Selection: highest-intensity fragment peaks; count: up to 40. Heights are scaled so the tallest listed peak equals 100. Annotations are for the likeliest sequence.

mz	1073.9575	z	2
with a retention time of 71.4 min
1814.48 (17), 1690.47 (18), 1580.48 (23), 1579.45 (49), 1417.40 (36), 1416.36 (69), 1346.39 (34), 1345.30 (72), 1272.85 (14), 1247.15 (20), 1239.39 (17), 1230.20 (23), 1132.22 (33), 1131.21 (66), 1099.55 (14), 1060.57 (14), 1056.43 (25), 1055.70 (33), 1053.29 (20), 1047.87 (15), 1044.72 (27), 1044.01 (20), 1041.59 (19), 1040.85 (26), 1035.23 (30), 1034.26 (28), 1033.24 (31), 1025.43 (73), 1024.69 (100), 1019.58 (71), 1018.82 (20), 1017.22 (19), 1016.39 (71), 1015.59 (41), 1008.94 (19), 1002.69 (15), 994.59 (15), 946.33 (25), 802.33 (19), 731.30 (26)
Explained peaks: 1131.21 = y9+, 1230.20 = y10+ +V, 1345.30 = y11+ +D, 1416.36 = y12+ +A, 1579.45 = y13+ +Y, 946.33 = y16++ +LAQ, 1002.69 = y17++ +L, 731.30 = b7+, 802.33 = b8+ +A, 1016.39 = b10+ +DV, 1814.48 = b16+, 1033.24 = y9-H3PO4+, 1690.47 = y14-NH3+, 1099.55 = b11-H3PO4+, 1024.69 = parent-H3PO4++, 1017.22 = b10+ iso1, 1132.22 = y9+ iso1, 1346.39 = y11+ iso1, 1417.40 = y12+ iso1, 1580.48 = y13+ iso1
Sequences that fit: {"AALLAQYADVT(+79.97)DEEDEADK": "high"}
Bonds covered: 8 of 18
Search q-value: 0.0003
Protein: Coiled-coil domain-containing protein 43 (Ccdc43, Q9CR29)
Protein's organism: Mus musculus
Stretches of unproven order: L4-Q6, T11-E16, A17-K19

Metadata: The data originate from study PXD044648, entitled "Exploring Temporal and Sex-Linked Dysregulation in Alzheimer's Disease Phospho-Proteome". The sample originates from Mus musculus. Global hippocampal phosphoproteome profiling of the 5XFAD familial Alzheimer's disease mouse model versus wild-type mice across three ages (three, six and nine months) with equal numbers of males and females. These runs belong to the nine-month time point. Hippocampus lysed in 2% SDS with protease/phosphatase inhibitors, FASP digestion with LysC/trypsin, C18 desalting, TiO2 phosphopeptide enrichment; 300 ng injected, randomized; NanoAcquity UPLC with Orbitrap Elite LC-MS/MS. Conditions of this sample: material: hippocampus; time: 9 months of age; extract: TiO2-enriched phosphopeptides. Digestion enzyme: trypsin. Data were collected with CID fragmentation on LTQ Orbitrap Elite. Fragments were measured at unit resolution, so match them within 0.5 m/z.